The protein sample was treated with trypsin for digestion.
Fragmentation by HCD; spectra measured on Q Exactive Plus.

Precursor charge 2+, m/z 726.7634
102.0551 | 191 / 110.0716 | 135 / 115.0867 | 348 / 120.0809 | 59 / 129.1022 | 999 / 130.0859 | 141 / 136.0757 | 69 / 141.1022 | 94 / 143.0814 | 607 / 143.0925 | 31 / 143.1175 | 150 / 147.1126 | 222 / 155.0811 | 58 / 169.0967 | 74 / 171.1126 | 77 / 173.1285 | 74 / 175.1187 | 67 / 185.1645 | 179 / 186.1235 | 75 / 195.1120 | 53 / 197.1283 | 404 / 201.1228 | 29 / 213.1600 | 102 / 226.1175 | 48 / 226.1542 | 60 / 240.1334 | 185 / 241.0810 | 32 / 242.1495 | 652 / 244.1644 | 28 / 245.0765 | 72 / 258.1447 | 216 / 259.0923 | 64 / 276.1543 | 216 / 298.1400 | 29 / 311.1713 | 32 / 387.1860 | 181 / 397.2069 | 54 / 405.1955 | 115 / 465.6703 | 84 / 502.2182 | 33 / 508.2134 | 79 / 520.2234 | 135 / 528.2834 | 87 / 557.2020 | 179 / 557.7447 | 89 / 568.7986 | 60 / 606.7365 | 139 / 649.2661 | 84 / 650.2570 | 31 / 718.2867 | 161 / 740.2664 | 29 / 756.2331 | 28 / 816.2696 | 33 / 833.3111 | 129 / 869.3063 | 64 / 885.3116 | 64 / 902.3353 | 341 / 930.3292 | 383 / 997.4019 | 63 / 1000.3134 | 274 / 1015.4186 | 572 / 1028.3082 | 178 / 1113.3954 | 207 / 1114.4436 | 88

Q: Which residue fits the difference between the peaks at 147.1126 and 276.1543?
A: The spacing of 129.0417 matches glutamate (E), whose residue mass is 129.0426.

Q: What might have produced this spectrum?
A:
1. AAVLS[+79.9663]DS[+79.9663]EDEEK (almost certain)

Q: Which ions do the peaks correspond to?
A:
| m/z | ion |
|---|---|
| 147.1126 | y(1)+ |
| 276.1543 | y(2)+ |
| 405.1955 | y(3)+ |
| 520.2234 | y(4)+ |
| 649.2661 | y(5)+ |
| 816.2696 | y(6)+ |
| 143.0814 | b(2)+ |
| 242.1495 | b(3)+ |
| 129.1022 | y(1)-H2O+ |
| 130.0859 | y(1)-NH3+ |
| 258.1447 | y(2)-H2O+ |
| 387.1860 | y(3)-H2O+ |
| 502.2182 | y(4)-H2O+ |
| 718.2867 | y(6)-H3PO4+ |
| 833.3111 | y(7)-H3PO4+ |
| 1000.3134 | y(8)-H3PO4+ |
| 1113.3954 | y(9)-H3PO4+ |
| 557.2020 | y(9)-H3PO4++ |
| 606.7365 | y(10)-H3PO4++ |
| 115.0867 | a(2)+ |
| 143.1175 | int. AV-CO |
| 171.1126 | int. AV |
| 185.1645 | int. VL-CO |
| 213.1600 | int. VL |
| 241.0810 | int. EE-H2O |
| 245.0765 | int. ED |
| 259.0923 | int. EE |
| 102.0551 | E immonium |

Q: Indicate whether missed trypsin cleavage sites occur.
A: None present.

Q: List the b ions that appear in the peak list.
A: b2 and b3.

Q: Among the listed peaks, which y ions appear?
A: y1, y2, y3, y4, y5 and y6.

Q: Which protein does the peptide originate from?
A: Protein IWS1 homolog (IWS1, Q96ST2), residues 394 to 405.